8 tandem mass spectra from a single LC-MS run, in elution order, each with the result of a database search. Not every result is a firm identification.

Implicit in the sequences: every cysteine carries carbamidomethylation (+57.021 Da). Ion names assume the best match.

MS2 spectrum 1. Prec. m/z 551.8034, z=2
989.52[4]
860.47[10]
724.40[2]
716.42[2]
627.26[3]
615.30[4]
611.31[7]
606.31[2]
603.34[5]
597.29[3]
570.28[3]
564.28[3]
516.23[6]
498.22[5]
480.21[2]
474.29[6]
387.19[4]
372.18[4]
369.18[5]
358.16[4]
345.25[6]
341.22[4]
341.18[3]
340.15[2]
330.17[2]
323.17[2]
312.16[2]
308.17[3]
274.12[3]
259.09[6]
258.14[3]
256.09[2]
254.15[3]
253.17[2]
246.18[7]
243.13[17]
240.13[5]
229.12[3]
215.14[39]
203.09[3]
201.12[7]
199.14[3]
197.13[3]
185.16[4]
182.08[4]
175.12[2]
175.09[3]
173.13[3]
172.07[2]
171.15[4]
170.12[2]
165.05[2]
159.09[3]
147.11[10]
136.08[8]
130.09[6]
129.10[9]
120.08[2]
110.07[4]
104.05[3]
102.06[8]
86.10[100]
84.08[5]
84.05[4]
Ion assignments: 147.11 is y1 +K, 246.18 is y2 +V, 345.25 is y3 +V, 474.29 is y4 +E, 603.34 is y5 +E, 716.42 is y6 +L, 860.47 is y8 +GS, 989.52 is y9 +E, 243.13 is b2 +IE, 387.19 is b4 +GS, 129.10 is y1-H2O, 130.09 is y1-NH3, 369.18 is b4-H2O, 215.14 is a2, 171.15 is int. VV-CO, 173.13 is int. SL-CO, 199.14 is int. VV, 201.12 is int. SL, 229.12 is int. EV, 240.13 is int. GSL-H2O, 258.14 is int. GSL, 259.09 is int. EE, 312.16 is int. SLE-H2O, 330.17 is int. SLE, 340.15 is int. EEV-H2O, 358.16 is int. EEV, 372.18 is int. LEE, 84.05 is Imm-E-H2O, 84.08 is Imm-K-NH3, 86.10 is Imm-L/I, 102.06 is Imm-E
ID: IEGSLEEVVK
Match probability: 0.98
Runners-up: none close
Backbone bonds with an ion: 8 of 9; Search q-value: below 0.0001

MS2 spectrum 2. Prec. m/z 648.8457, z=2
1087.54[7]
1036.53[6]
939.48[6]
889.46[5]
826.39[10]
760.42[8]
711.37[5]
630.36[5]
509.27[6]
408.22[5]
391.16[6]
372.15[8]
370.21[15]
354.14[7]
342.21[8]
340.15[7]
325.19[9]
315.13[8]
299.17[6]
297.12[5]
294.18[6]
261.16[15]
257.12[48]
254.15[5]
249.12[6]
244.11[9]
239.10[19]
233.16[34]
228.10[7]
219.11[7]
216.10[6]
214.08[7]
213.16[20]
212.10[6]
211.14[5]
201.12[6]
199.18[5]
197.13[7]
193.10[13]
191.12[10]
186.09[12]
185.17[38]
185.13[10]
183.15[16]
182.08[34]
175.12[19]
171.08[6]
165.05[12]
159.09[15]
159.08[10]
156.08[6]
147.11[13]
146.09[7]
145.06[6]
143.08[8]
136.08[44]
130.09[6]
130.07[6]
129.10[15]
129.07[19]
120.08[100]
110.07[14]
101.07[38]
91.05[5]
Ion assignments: 147.11 is y1 +K, 760.42 is y8, 889.46 is y9 +E, 1036.53 is y10 +F, 261.16 is b2 +IF, 408.22 is b3 +F, 129.10 is y1-H2O, 130.09 is y1-NH3, 233.16 is a2, 120.08 is Imm-F
ID: IFFEGDASAIVK
Match probability: 0.90
Runners-up: none close
Backbone bonds with an ion: 4 of 11; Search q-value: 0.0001

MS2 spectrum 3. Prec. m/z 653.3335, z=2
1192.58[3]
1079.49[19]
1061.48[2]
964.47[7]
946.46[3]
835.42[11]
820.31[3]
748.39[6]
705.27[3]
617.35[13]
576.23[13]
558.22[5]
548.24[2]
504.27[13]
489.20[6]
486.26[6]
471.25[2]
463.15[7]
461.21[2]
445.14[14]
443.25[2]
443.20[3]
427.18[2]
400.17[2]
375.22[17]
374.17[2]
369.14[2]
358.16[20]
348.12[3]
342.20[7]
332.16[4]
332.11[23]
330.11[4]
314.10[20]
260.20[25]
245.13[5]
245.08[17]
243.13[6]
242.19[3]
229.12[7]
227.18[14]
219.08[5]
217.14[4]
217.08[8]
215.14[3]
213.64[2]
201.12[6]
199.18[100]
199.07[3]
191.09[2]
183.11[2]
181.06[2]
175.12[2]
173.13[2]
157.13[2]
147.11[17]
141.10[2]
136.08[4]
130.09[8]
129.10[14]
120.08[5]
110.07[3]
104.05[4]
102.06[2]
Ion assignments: 147.11 is y1 +K, 260.20 is y2 +L, 375.22 is y3 +D, 504.27 is y4 +E, 617.35 is y5 +L, 748.39 is y6 +M, 835.42 is y7 +S, 964.47 is y8 +E, 1079.49 is y9 +D, 1192.58 is y10 +I, 227.18 is b2 +LI, 342.20 is b3 +D, 471.25 is b4 +E, 129.10 is y1-H2O, 130.09 is y1-NH3, 242.19 is y2-H2O, 486.26 is y4-H2O, 946.46 is y8-H2O, 1061.48 is y9-H2O, 199.18 is a2, 443.25 is a4, 191.09 is int. SM-CO, 199.07 is int. ES-H2O, 201.12 is int. ID-CO, 215.14 is int. LE-CO, 217.08 is int. ES, 217.14 is int. ML-CO, 219.08 is int. SM, 229.12 is int. ID, 243.13 is int. LE, 245.08 is int. DE, 245.13 is int. ML, 314.10 is int. DES-H2O, 330.11 is int. ESM-H2O, 332.11 is int. DES, 332.16 is int. SML, 348.12 is int. ESM, 358.16 is int. IDE, 374.17 is int. MLE, 461.21 is int. ESML, 463.15 is int. DESM, 489.20 is int. MLED, 102.06 is Imm-E, 104.05 is Imm-M
ID: LIDESMLEDLK
Match probability: 0.99
Runners-up: none close
Backbone bonds with an ion: 10 of 10; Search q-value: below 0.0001; Species: Staphylococcus aureus

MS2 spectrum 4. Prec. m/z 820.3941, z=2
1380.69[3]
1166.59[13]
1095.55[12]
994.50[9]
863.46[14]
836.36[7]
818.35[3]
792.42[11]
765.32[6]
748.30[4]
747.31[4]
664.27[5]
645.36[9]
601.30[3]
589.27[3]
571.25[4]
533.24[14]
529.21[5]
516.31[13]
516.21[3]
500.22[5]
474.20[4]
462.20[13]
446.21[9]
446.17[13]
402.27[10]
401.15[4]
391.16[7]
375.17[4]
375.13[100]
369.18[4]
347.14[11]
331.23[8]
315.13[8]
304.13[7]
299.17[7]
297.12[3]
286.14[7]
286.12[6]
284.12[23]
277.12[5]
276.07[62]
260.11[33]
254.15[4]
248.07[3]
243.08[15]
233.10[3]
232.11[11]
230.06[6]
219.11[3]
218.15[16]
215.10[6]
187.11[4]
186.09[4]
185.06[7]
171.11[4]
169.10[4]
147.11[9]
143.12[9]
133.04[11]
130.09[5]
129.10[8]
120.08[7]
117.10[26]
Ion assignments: 147.11 is y1 +K, 218.15 is y2 +A, 331.23 is y3 +I, 402.27 is y4 +A, 516.31 is y5 +N, 645.36 is y6 +E, 792.42 is y7 +F, 863.46 is y8 +A, 994.50 is y9 +M, 1095.55 is y10 +T, 1166.59 is y11 +A, 1380.69 is y13 +DV, 260.11 is b2 +VC, 375.13 is b3 +D, 474.20 is b4 +V, 129.10 is y1-H2O, 130.09 is y1-NH3, 232.11 is a2, 347.14 is a3, 446.21 is a4, 143.12 is int. VA-CO, 171.11 is int. VA, 186.09 is int. NA, 187.11 is int. DV-CO, 215.10 is int. DV, 219.11 is int. AF, 233.10 is int. TM, 248.07 is int. CD-CO, 276.07 is int. CD, 277.12 is int. FE, 286.12 is int. ATM-H2O, 286.14 is int. DVA, 297.12 is int. ENA-H2O, 299.17 is int. NAI, 304.13 is int. ATM, 315.13 is int. ENA, 375.17 is int. ATMA, 391.16 is int. FEN, 446.17 is int. CDVA, 462.20 is int. AFEN, 120.08 is Imm-F, 133.04 is Imm-C(cam)
ID: VCDVATMAFENAIAK
Match probability: 0.99
Runners-up: none close
Backbone bonds with an ion: 13 of 14; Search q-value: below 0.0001; Species: Staphylococcus aureus

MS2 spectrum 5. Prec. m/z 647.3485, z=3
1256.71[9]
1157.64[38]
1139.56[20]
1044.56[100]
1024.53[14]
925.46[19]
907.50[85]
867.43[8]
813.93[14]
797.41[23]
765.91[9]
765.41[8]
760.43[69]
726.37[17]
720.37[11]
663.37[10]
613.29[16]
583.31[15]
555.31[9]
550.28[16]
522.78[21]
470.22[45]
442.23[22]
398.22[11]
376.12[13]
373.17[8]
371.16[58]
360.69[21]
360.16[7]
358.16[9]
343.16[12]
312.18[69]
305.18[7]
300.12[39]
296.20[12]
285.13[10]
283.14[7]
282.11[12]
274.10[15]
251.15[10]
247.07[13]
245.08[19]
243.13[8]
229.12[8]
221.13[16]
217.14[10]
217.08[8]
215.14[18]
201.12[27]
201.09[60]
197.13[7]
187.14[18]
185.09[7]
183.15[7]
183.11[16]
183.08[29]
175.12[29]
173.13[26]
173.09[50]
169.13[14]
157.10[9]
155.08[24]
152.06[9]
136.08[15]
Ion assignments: 175.12 is y1 +R, 760.43 is y7, 907.50 is y8 +F, 1044.56 is y9 +H, 522.78 is y9(2+), 1157.64 is y10 +I, 1256.71 is y11 +V, 765.41 is y14(2+) +SDA, 813.93 is y15(2+) +P, 201.09 is b2 +EA, 613.29 is b6, 183.08 is b2-H2O, 173.09 is a2, 274.10 is int. SDA, 282.11 is int. PSD-H2O, 300.12 is int. PSD, 371.16 is int. PSDA, 373.17 is int. SDAV, 398.22 is int. IHF, 470.22 is int. PSDAV, 583.31 is int. PSDAVI, 765.91 is y14(2+) isotope
ID: EALPSDAVIHFIGSLQSR
Match probability: 0.99
Runners-up: none close
Backbone bonds with an ion: 10 of 17; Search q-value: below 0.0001

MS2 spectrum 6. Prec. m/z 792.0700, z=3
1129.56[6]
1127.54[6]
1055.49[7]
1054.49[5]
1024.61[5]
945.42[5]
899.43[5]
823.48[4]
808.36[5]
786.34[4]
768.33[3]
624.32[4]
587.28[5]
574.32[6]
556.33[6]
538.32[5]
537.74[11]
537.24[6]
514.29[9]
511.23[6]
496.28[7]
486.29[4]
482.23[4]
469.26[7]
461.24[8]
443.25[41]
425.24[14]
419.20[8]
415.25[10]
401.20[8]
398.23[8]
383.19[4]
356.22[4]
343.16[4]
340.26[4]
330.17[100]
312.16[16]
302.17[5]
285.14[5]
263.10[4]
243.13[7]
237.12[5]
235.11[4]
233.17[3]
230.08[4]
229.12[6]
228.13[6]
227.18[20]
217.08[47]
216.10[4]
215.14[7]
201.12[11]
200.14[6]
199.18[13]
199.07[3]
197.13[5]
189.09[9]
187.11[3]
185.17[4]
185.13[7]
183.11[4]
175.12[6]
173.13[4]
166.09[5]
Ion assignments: 461.24 is y4, 574.32 is y5 +I, 201.12 is b2 +SL, 786.34 is b7, 899.43 is b8 +L, 1127.54 is b10 +ID, 183.11 is b2-H2O, 768.33 is b7-H2O, 173.13 is a2
ID: SLSHMETLIDLGADAFVIGEQK
Match probability: 0.90
Runners-up: none close
Backbone bonds with an ion: 6 of 21; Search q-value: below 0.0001

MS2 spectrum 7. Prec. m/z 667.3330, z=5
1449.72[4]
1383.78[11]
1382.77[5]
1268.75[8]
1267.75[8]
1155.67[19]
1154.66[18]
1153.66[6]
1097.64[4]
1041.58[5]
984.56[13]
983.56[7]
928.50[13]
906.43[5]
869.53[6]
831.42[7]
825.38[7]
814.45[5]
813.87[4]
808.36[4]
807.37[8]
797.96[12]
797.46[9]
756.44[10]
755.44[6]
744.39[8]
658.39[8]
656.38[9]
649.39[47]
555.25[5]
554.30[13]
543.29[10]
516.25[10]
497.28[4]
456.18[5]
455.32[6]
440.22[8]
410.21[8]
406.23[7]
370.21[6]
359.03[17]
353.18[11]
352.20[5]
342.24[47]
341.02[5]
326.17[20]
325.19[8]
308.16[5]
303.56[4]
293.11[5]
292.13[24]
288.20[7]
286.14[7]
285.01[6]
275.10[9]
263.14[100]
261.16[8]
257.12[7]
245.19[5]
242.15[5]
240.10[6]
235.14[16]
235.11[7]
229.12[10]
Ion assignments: 288.20 is y2 +IR, 554.30 is y4 +HE, 814.45 is y6 +FL, 928.50 is y7 +N, 1041.58 is y8 +I, 263.14 is b2 +VY, 235.14 is a2, 242.15 is int. AAV, 286.14 is int. DAV
ID: VYAAVNGLFHNYHLDAVEDYINFLHEIR
Match probability: 0.60
Runners-up: none close

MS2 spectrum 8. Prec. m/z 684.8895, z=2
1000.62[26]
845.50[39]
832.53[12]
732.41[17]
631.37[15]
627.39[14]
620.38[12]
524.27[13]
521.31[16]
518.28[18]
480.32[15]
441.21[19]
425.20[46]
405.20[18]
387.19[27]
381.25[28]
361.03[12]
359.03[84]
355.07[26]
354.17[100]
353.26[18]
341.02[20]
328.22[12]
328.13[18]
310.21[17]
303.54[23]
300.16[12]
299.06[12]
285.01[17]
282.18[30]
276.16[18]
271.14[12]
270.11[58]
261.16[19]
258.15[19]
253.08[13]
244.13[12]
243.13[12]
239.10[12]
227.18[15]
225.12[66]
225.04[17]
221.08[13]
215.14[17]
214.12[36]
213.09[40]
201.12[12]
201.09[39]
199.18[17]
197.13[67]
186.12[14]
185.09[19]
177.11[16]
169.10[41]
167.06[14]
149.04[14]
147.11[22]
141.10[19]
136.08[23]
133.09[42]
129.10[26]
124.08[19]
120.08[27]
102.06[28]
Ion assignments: 147.11 is y1 +K, 276.16 is y2 +E, 405.20 is y3 +E, 518.28 is y4 +L, 631.37 is y5 +L, 732.41 is y6 +T, 845.50 is y7 +L, 225.12 is b2 +[-17.0265]-QI, 354.17 is b3 +E, 425.20 is b4 +A, 524.27 is b5 +V, 129.10 is y1-H2O, 258.15 is y2-H2O, 387.19 is y3-H2O, 197.13 is a2, 300.16 is int. EAV, 310.21 is int. LTL-H2O, 328.22 is int. LTL, 102.06 is Imm-E
ID: [-17.0265]-QIEAVLTLLEEK
Match probability: 0.90
Runners-up: none close
Backbone bonds with an ion: 10 of 11; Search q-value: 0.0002

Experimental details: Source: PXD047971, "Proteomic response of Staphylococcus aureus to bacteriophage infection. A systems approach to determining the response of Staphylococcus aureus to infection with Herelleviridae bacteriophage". The analysed material came from Staphylococcus aureus. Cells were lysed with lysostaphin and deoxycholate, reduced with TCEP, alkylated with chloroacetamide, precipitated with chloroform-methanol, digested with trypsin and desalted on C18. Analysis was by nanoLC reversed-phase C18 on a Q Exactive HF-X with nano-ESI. Sample details: strain: SA191REV (sequence type 239); material: cells; medium: LB. Digestion enzyme: trypsin.